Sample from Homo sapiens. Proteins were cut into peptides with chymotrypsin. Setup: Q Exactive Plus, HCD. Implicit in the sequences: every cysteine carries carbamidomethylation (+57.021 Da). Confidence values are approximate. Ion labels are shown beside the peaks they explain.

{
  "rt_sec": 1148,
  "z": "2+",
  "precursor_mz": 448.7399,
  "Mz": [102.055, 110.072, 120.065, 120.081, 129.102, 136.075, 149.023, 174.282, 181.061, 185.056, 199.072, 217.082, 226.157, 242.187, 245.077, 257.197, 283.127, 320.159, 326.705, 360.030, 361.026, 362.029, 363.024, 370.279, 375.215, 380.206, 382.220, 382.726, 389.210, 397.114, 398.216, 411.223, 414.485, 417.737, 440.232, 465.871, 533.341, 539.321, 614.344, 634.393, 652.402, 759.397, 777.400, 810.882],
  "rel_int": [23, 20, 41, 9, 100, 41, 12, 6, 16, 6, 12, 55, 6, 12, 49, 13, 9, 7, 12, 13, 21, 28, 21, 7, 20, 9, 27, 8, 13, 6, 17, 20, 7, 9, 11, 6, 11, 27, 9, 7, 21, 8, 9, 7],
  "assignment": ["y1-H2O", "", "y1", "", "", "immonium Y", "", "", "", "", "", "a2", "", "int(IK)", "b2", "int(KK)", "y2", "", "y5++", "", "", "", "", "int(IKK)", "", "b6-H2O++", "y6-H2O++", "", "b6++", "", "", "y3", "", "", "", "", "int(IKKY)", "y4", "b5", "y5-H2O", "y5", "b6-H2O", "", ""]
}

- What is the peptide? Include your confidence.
  DEIKKYT
Reliability: 0.99

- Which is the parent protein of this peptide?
  ADP/ATP translocase 2 (SLC25A5, P05141), residues 292 to 298; the same sequence is also encoded elsewhere (other genes: 1).

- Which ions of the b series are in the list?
  b2, b5 and b6.

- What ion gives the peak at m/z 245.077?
  mz=245.077; ion=b2; description=the first 2 residues (DE), charge 1+